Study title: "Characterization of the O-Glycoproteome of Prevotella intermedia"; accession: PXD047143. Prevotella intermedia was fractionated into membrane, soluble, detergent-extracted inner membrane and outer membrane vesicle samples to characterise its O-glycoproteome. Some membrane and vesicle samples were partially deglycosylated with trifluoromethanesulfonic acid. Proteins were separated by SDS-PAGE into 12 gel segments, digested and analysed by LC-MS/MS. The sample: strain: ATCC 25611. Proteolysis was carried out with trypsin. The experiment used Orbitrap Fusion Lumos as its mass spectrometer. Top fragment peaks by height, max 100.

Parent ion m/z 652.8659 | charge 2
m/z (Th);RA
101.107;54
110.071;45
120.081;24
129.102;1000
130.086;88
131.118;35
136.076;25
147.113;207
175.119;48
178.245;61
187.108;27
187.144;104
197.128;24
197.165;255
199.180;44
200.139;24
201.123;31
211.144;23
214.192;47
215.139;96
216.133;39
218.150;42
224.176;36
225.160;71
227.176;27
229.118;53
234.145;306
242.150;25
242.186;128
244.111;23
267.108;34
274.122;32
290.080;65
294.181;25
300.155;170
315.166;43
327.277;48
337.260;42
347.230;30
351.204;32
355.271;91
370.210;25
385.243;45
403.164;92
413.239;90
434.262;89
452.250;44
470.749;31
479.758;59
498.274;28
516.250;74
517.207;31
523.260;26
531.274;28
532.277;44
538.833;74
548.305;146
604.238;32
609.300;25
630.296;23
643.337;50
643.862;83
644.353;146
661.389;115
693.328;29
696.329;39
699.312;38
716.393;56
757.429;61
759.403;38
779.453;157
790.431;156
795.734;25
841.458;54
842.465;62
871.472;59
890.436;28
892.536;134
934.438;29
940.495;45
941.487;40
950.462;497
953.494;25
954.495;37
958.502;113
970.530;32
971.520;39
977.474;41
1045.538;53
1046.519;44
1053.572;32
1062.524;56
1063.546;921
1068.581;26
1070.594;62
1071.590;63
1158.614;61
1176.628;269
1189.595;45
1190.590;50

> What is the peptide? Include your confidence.
KIIC(cam)EINSLSK (99%)

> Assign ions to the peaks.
{"101.107": "a1", "129.102": "y1-18", "130.086": "y1-17", "147.113": "y1", "199.180": "int. II-28", "201.123": "int. SL", "214.192": "a2", "216.133": "y2-18", "224.176": "b2-18", "225.160": "b2-17", "227.176": "int. II", "234.145": "y2", "242.186": "b2", "274.122": "int. IC(cam)", "290.080": "int. C(cam)E", "315.166": "int. INS", "327.277": "a3", "337.260": "b3-18", "347.230": "y3", "355.271": "b3", "370.210": "b6-18^2+", "403.164": "int. IC(cam)E", "434.262": "y4", "470.749": "b8-18^2+", "479.758": "b8^2+", "498.274": "b4-17", "516.250": "int. IIC(cam)E", "517.207": "int. C(cam)EIN", "531.274": "y5-17", "532.277": "y9^2+", "548.305": "y5", "643.862": "precursor-18^2+", "661.389": "y6", "757.429": "b6", "790.431": "y7", "871.472": "b7", "940.495": "b8-18", "950.462": "y8", "958.502": "b8", "1045.538": "y9-18", "1046.519": "y9-17", "1053.572": "b9-18", "1063.546": "y9", "1071.590": "b9", "1158.614": "b10", "1176.628": "y10"}